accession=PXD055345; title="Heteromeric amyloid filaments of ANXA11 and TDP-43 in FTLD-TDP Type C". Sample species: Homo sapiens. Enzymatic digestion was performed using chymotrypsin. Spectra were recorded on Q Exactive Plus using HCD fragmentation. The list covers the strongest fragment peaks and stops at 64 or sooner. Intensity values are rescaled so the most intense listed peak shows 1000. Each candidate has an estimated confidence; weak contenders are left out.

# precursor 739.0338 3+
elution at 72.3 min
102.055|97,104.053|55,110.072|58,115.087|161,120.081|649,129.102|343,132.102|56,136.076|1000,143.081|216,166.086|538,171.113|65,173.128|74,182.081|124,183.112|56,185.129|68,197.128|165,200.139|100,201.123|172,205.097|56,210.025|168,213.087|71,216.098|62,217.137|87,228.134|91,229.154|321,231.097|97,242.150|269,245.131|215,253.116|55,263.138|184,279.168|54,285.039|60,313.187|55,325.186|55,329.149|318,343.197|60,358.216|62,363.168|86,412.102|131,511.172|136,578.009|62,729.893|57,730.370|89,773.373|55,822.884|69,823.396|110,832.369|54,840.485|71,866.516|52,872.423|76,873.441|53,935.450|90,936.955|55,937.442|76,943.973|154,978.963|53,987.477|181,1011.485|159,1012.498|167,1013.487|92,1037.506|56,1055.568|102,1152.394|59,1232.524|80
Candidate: AAVTEVIRSQGGKETETEYF, 90%
Chemical formula: C96H151N25O35; Monoisotopic mass: 2214.0804 Da; Error: -0.4 ppm; Source protein: RRP12-like protein (RRP12, Q5JTH9); Protein positions: 129-148; Precursor neutral mass: 2214.080 Da
Interpreted peaks:
136.076	Imm-Y
120.081	Imm-F
166.086	y1
329.149	y2
242.150	b3
143.081	b2
987.477	y17++
201.123	VT internal
115.087	a2
943.973	b18++
1055.568	b10
231.097	TE internal
102.055	Imm-E
935.450	b18-NH3++
872.423	y15++
173.128	VT-CO internal
213.087	TE-H2O internal
840.485	b8
822.884	y14++
171.113	AV internal
216.098	SQ internal
343.197	b4
183.112	VT-H2O internal
325.186	b4-H2O
936.955	y16++
978.963	y17-NH3++